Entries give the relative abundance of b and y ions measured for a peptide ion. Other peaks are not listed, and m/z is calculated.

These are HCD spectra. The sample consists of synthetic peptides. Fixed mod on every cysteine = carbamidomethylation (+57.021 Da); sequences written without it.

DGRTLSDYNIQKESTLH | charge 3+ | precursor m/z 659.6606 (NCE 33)
mass=156.0768;height=10000(y1) mass=269.1608;height=1100(y2) mass=329.1568;height=400(b3) mass=357.6927;height=400(y6^2)
mass=370.2085;height=300(y3) mass=373.1774;height=500(b7^2) mass=430.2045;height=200(b4) mass=454.7090;height=400(b8^2)
mass=457.2405;height=1100(y4) mass=478.2640;height=300(y8^2) mass=511.7305;height=400(b9^2) mass=543.2885;height=700(b5)
mass=568.2725;height=900(b10^2) mass=586.2831;height=1400(y5) mass=616.8171;height=300(y10^2) mass=630.3206;height=1100(b6)
mass=632.3018;height=100(b11^2) mass=696.3493;height=200(b12^2) mass=714.3781;height=2100(y6) mass=745.3475;height=6001(b7)
mass=760.8706;height=300(b13^2) mass=774.3887;height=100(y13^2) mass=804.3867;height=300(b14^2) mass=842.4366;height=1000(y7)
mass=854.9105;height=200(b15^2) mass=902.9630;height=300(y15^2) mass=908.4108;height=2500(b8) mass=911.4525;height=200(b16^2)
mass=955.5208;height=400(y8) mass=1022.4537;height=4700(b9) mass=1135.5378;height=1400(b10) mass=1263.5964;height=1500(b11)

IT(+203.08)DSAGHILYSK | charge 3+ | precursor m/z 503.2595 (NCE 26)
mass=147.1128;height=1801(y1) mass=234.1448;height=5098(y2) mass=397.2082;height=4199(y3) mass=488.2665;height=2900(y9^2)
mass=510.2922;height=3101(y4) mass=545.7800;height=9702(y10^2) mass=623.3763;height=1700(y5) mass=760.4352;height=1400(y6)
mass=817.4567;height=6602(y7) mass=888.4938;height=3501(y8) mass=975.5258;height=3601(y9) mass=1090.5527;height=10000(y10)

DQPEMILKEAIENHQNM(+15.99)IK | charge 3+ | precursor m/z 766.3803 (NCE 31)
mass=147.1128;height=1250(y1) mass=244.0928;height=7873(b2) mass=260.1969;height=250(y2) mass=393.7000;height=875(y6^2)
mass=407.2323;height=250(y3) mass=450.7214;height=750(y7^2) mass=470.1881;height=375(b4) mass=515.2427;height=250(y8^2)
mass=521.2752;height=1500(y4) mass=571.7848;height=250(y9^2) mass=601.2286;height=500(b5) mass=607.3033;height=750(y10^2)
mass=649.3338;height=1374(y5) mass=671.8246;height=875(y11^2) mass=714.3127;height=125(b6) mass=735.8721;height=2500(y12^2)
mass=786.3927;height=1125(y6) mass=792.4141;height=3248(y13^2) mass=824.9036;height=625(b14^2) mass=848.9562;height=1750(y14^2)
mass=900.4356;height=1500(y7) mass=914.4764;height=3248(y15^2) mass=978.9977;height=1875(y16^2) mass=1027.5240;height=10000(y17^2)
mass=1029.4781;height=2125(y8) mass=1142.5623;height=875(y9) mass=1213.5994;height=1125(y10) mass=1342.6420;height=1125(y11)
mass=1470.7369;height=750(y12) mass=1583.8210;height=250(y13)

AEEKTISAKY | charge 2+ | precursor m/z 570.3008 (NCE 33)
mass=182.0812;height=4900(y1) mass=201.0870;height=10000(b2) mass=310.1761;height=7300(y2) mass=330.1296;height=2300(b3)
mass=381.2133;height=1600(y3) mass=405.7396;height=700(y7^2) mass=458.2245;height=1899(b4) mass=468.2453;height=4500(y4)
mass=470.2609;height=3101(y8^2) mass=479.7638;height=1000(b9^2) mass=534.7822;height=1400(y9^2) mass=559.2722;height=3201(b5)
mass=581.3293;height=2100(y5) mass=672.3563;height=2000(b6) mass=682.3770;height=5400(y6) mass=759.3883;height=2800(b7)
mass=810.4720;height=3799(y7) mass=830.4254;height=5000(b8) mass=939.5146;height=4800(y8) mass=958.5204;height=800(b9)
mass=1068.5571;height=400(y9)

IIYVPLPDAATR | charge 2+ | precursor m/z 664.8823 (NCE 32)
mass=175.1190;height=100(y1) mass=227.1754;height=4299(b2) mass=315.6639;height=300(y6^2) mass=390.2387;height=3301(b3)
mass=418.2408;height=1100(y4) mass=420.7323;height=400(y8^2) mass=470.2665;height=100(y9^2) mass=489.3072;height=200(b4)
mass=630.3206;height=1300(y6) mass=743.4046;height=200(y7) mass=840.4574;height=10000(y8) mass=939.5258;height=700(y9)
mass=1102.5891;height=1700(y10)

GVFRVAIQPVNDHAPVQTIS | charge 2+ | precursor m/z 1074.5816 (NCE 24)
mass=448.2402;height=690(y4) mass=460.2667;height=690(b4) mass=559.3351;height=1035(b5) mass=630.3722;height=1035(b6)
mass=644.3614;height=8276(y6) mass=715.3985;height=2759(y7) mass=717.3860;height=1035(b13^2) mass=743.4563;height=2759(b7)
mass=752.9046;height=2759(b14^2) mass=801.4310;height=690(b15^2) mass=850.9652;height=3794(b16^2) mass=852.4574;height=2413(y8)
mass=871.5148;height=6553(b8) mass=914.9945;height=4138(b17^2) mass=965.5183;height=3447(b18^2) mass=967.4843;height=690(y9)
mass=996.5367;height=690(y18^2) mass=1022.0604;height=10000(b19^2) mass=1081.5272;height=690(y10) mass=1181.6790;height=345(b11)
mass=1277.6484;height=3794(y12) mass=1296.7059;height=2069(b12) mass=1405.7070;height=690(y13) mass=1433.7648;height=1724(b13)
mass=1504.8019;height=6206(b14)

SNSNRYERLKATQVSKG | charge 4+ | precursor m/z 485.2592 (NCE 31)
mass=202.0822;height=2500(b2) mass=204.1343;height=2500(y2) mass=291.1663;height=5000(y3) mass=390.2347;height=7500(y4)
mass=474.2479;height=3750(b12^3) mass=518.2933;height=2500(y5) mass=578.9676;height=1250(b15^3) mass=579.6516;height=10000(y15^3)
mass=617.6659;height=5000(y16^3) mass=621.6659;height=3750(b16^3) mass=624.8258;height=3750(b10^2) mass=660.3444;height=2500(b11^2)
mass=774.8975;height=2500(b13^2)

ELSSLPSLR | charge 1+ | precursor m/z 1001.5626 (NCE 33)
mass=175.1190;height=10000(y1) mass=243.1339;height=1489(b2) mass=288.2030;height=1064(y2) mass=330.1660;height=1489(b3)
mass=417.1980;height=2766(b4) mass=472.2878;height=5957(y4) mass=530.2820;height=1277(b5) mass=585.3719;height=1915(y5)
mass=759.4359;height=1064(y7) mass=872.5200;height=6807(y8)

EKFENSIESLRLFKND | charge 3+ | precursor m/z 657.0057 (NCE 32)
mass=134.0448;height=2413(y1) mass=248.0877;height=5171(y2) mass=258.1448;height=1897(b2) mass=376.1827;height=2759(y3)
mass=405.2133;height=3103(b3) mass=496.7798;height=1207(y8^2) mass=534.2559;height=1035(b4) mass=561.3011;height=1379(y9^2)
mass=617.8431;height=1724(y10^2) mass=661.3591;height=3447(y11^2) mass=718.3806;height=3621(y12^2) mass=782.9019;height=6895(y13^2)
mass=792.4363;height=1724(y6) mass=848.4149;height=3447(b7) mass=856.4361;height=10000(y14^2) mass=861.4647;height=2585(b14^2)
mass=992.5524;height=2759(y8) mass=1121.5950;height=5171(y9)

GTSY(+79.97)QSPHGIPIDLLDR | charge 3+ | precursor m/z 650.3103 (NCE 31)
mass=159.0764;height=1300(b2) mass=175.1190;height=1500(y1) mass=403.2299;height=700(y3) mass=421.2425;height=2100(y7^2)
mass=516.3140;height=1899(y4) mass=574.8248;height=1300(y10^2) mass=623.3511;height=1500(y11^2) mass=631.3409;height=1899(y5)
mass=666.8671;height=600(y12^2) mass=730.8964;height=400(y13^2) mass=744.4250;height=900(y6) mass=841.4778;height=10000(y7)
mass=852.4113;height=1400(y14^2) mass=895.9273;height=3000(y15^2) mass=1011.5833;height=1500(y9)

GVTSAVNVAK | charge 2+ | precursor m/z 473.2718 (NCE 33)
mass=147.1128;height=3301(y1) mass=157.0972;height=6201(b2) mass=218.1499;height=3401(y2) mass=258.1448;height=2200(b3)
mass=317.2183;height=2500(y3) mass=344.7030;height=300(y7^2) mass=395.2269;height=400(y8^2) mass=431.2613;height=5000(y4)
mass=515.2824;height=100(b6) mass=530.3297;height=6001(y5) mass=601.3668;height=8901(y6) mass=688.3988;height=9199(y7)
mass=728.3937;height=100(b8) mass=789.4465;height=10000(y8) mass=799.4308;height=700(b9)

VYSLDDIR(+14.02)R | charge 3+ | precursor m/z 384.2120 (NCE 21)
mass=175.1190;height=100(y1) mass=229.6635;height=1000(y3^2) mass=263.1390;height=500(b2) mass=287.1770;height=400(y4^2)
mass=344.6905;height=100(y5^2) mass=401.2325;height=400(y6^2) mass=444.7485;height=10000(y7^2) mass=526.2802;height=6499(y8^2)

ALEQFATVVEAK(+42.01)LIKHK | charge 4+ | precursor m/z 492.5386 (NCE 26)
mass=147.1128;height=300(y1) mass=185.1284;height=1801(b2) mass=284.1717;height=1000(y2) mass=314.1711;height=400(b3)
mass=369.9010;height=1500(y9^3) mass=412.2667;height=400(y3) mass=440.2924;height=1000(y7^2) mass=442.2296;height=1000(b4)
mass=504.8137;height=3101(y8^2) mass=525.3508;height=300(y4) mass=554.3478;height=10000(y9^2) mass=589.2980;height=2500(b5)
mass=603.8821;height=3799(y10^2) mass=638.4348;height=400(y5) mass=654.4059;height=7900(y11^2) mass=660.3351;height=400(b6)
mass=689.9245;height=1600(y12^2) mass=761.3828;height=500(b7) mass=763.4587;height=1500(y13^2) mass=879.5775;height=400(y7)
mass=1008.6201;height=400(y8)